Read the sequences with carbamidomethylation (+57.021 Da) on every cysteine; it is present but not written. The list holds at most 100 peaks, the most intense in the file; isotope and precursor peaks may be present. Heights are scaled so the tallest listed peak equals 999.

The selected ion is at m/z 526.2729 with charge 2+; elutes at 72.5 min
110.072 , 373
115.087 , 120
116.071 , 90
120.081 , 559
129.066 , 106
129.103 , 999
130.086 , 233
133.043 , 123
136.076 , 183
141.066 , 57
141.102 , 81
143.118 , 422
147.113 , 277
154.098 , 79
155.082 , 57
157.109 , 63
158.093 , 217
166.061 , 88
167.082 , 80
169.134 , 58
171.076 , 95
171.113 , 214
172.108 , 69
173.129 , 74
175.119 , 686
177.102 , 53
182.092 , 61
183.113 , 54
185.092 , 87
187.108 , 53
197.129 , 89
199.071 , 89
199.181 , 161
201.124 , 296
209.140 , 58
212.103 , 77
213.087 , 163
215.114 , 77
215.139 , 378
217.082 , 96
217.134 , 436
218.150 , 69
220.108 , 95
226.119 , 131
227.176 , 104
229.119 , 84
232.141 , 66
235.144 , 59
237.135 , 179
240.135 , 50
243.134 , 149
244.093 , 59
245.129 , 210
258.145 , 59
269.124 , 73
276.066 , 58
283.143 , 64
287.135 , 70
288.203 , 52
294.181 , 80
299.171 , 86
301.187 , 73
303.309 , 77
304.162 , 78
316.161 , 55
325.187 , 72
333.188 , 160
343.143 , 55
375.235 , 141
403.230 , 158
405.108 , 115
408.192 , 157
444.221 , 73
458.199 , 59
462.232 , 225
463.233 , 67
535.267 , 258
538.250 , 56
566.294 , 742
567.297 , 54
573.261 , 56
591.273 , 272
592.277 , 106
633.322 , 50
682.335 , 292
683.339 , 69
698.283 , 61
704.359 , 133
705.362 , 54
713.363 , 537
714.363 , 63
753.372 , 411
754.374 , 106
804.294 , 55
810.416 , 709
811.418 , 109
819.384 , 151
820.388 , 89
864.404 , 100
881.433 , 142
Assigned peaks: 175.119 is y1 +R; 288.203 is y2 +L; 375.235 is y3 +S; 535.267 is y4 +C; 682.335 is y5 +F; 753.372 is y6 +A; 881.433 is y7 +Q; 171.113 is b2 +GL; 299.171 is b3 +Q; 157.109 is y1-H2O; 158.093 is y1-NH3; 864.404 is y7-NH3; 143.118 is a2; 120.081 is Imm-F; 133.043 is Imm-C(cam); 683.339 is y5 iso1; 754.374 is y6 iso1
Peptide: GLQAFCSLR
ID confidence: 0.99
PTMs: only the fixed ones; Formula: C45H74N14O13S; Mass error: +3.0 ppm; Explained intensity: 25%; Bond coverage: 7 of 8; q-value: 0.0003; Source protein: Ras GTPase-activating protein 1 (Rasa1, E9PYG6); Protein positions: 562-570; Precursor neutral mass: 1050.531 Da; Order not fixed by the main ion series: G1-L2

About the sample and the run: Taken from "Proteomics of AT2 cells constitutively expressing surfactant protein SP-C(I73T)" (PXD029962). The biological material was derived from Mus musculus. Sample details: strain: C57BL/6J; material: isolated lung alveolar type 2 cells; genotype: Sftpc I73T knock-in (I73T/CreERT). The proteins were cleaved with trypsin. The peptide ions were fragmented by HCD; the mass spectrometer was Q Exactive HF.